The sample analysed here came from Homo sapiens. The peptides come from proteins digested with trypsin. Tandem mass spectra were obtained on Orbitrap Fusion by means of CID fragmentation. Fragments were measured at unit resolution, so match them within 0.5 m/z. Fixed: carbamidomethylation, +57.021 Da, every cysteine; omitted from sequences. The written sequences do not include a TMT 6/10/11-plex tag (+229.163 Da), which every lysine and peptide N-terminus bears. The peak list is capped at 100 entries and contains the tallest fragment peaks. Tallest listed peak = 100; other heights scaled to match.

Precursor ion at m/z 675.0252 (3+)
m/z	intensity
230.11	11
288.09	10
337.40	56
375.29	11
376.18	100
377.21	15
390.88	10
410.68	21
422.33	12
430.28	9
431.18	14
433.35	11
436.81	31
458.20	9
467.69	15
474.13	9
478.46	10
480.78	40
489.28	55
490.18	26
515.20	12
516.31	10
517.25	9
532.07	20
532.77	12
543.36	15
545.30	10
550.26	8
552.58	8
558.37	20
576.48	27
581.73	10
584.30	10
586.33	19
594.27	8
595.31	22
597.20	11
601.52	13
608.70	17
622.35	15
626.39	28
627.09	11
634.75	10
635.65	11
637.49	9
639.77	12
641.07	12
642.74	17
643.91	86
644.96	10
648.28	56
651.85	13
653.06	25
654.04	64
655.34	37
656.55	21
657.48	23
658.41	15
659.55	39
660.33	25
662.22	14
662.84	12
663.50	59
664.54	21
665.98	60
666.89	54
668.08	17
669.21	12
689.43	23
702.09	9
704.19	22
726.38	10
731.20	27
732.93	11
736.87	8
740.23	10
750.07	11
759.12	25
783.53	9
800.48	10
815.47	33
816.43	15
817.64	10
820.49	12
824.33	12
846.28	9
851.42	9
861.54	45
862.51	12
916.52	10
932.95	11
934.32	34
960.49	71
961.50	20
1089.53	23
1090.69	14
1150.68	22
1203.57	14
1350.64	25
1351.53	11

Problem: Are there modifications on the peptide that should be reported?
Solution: Yes. Modification entry: oxidation on M10.

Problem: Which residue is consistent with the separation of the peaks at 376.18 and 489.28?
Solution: A gap of 113.10 fits leucine or isoleucine (L/I), residue mass 113.08.

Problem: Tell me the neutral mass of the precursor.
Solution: 2022.054 Da, the result of (m/z minus 1.00728) times 3.

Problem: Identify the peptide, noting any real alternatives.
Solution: ACLDTAVENM(+15.99)PSLK, confident

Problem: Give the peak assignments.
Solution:
- y4^2+, 337.40
- y1, 376.18
- y1 13C, 377.21
- b7^2+, 480.78
- y2, 489.28
- b8^2+, 545.30
- y3-H2O, 558.37
- y3, 576.48
- y8^2+, 581.73
- b4, 689.43
- b13-H2O^2+, 815.47
- y5, 820.49
- b13^2+, 824.33
- b6, 861.54
- b6 13C, 862.51
- y6-H2O, 916.52
- y6, 934.32
- b7, 960.49
- b7 13C, 961.50
- b8, 1089.53
- b8 13C, 1090.69
- b9, 1203.57
- b10, 1350.64
- b10 13C, 1351.53